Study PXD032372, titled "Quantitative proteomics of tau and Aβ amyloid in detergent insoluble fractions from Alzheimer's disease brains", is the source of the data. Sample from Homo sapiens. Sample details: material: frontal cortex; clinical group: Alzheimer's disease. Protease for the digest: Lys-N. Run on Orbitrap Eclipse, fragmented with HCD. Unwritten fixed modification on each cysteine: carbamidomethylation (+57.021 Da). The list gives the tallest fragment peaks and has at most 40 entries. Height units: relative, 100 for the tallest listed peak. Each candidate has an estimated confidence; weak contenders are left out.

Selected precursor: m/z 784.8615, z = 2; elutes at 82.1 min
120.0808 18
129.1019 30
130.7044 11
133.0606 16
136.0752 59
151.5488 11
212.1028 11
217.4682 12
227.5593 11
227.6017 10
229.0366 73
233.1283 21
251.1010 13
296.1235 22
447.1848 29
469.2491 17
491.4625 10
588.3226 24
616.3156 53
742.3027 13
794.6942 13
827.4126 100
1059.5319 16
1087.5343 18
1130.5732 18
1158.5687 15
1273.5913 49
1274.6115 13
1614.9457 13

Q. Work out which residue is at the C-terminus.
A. Asparagine [N].

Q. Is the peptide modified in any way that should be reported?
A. Yes, this peptide carries acetylation on the N-terminus.

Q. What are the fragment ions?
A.
133.06 y1 +N
296.12 y2 +Y
742.30 y6
469.25 b4
616.32 b5 +F
827.41 b7 +PN
1087.53 b9 +PY
1158.57 b10 +A
1273.59 b11 +D
588.32 a5
1059.53 a9
1130.57 a10
212.10 int. PN
447.18 int. PYAD
120.08 F immonium
136.08 Y immonium

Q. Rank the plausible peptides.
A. [Acetyl]-AQRAFPNPYADYN
Est. probability: 99%